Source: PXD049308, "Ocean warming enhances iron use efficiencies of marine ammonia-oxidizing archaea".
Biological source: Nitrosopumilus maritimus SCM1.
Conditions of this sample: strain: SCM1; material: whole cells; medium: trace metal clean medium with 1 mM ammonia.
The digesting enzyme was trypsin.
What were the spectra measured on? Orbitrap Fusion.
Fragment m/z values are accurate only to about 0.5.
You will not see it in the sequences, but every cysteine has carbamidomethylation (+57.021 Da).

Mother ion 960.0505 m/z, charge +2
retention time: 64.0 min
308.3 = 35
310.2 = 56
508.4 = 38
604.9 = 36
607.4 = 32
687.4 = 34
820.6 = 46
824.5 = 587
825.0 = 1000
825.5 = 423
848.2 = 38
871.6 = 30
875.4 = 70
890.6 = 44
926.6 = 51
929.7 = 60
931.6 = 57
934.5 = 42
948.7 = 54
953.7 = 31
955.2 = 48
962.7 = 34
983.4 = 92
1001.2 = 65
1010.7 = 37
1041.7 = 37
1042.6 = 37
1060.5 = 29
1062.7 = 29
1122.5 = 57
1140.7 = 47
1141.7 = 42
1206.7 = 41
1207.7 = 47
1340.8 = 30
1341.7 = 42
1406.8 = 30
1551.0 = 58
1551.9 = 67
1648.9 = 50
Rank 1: TGIPPLAEVAVALTYLYK
ID confidence: fairly high
Modified residues: none; Molecular formula: C92H147N19O25; Error: +2.5 ppm; Explained intensity: 29%; Cleavages seen: 8 of 17; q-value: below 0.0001; Protein: Pyruvate carboxyltransferase (Nmar_1293, A9A1L0); Residues the ladder does not order: T1-I3, P5-L6, A7-E8, A10-V11, A12-L13, T14-L16, Y17-K18
Interpreted peaks: y15^2+ = 824.5; y14 isotope = 1551.9; y14 = 1551.0; b10-H2O = 931.6; y2 = 310.2; y10 = 1140.7; y10 isotope = 1141.7; y9 = 1041.7; y5 = 687.4; y8-NH3 = 953.7; y12 = 1340.8; y7 = 871.6